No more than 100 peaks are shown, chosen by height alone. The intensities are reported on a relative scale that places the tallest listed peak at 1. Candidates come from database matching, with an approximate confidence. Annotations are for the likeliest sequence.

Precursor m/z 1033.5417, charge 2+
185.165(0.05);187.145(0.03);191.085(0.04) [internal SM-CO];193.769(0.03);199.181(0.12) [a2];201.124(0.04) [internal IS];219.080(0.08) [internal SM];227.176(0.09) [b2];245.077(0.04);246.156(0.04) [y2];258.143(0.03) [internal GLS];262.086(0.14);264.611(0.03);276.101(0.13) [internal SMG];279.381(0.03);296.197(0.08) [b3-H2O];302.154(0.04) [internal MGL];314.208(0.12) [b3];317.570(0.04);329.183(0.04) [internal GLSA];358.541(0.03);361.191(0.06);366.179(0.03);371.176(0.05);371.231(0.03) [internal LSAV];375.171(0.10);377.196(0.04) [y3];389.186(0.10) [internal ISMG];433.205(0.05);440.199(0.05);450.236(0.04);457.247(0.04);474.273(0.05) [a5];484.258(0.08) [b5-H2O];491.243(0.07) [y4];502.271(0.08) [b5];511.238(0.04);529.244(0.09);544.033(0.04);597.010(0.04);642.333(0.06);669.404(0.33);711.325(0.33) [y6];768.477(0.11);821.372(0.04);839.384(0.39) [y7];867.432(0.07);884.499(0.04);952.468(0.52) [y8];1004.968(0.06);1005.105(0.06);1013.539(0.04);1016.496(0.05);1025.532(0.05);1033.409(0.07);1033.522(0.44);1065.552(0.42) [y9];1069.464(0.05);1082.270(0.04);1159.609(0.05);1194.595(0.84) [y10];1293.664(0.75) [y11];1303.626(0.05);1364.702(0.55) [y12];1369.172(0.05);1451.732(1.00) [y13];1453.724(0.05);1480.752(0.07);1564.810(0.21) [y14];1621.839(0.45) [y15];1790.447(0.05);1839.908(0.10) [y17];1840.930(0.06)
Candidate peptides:
1. LISMGLSAVEIIQGYNMAR: 99%
Modified residues: none
Precursor mass error: -0.6 ppm
Explained intensity: 70%
Bonds covered: 15 of 18
Protein's organism: Saccharomyces cerevisiae

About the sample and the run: The specimen is from Saccharomyces cerevisiae. Sample conditions: material: affinity pull-down eluate. Digestion protease: trypsin. Mass spectrometer used: Orbitrap Fusion Lumos. Where isotope peaks gave a fragment's charge, it was converted to its singly charged m/z.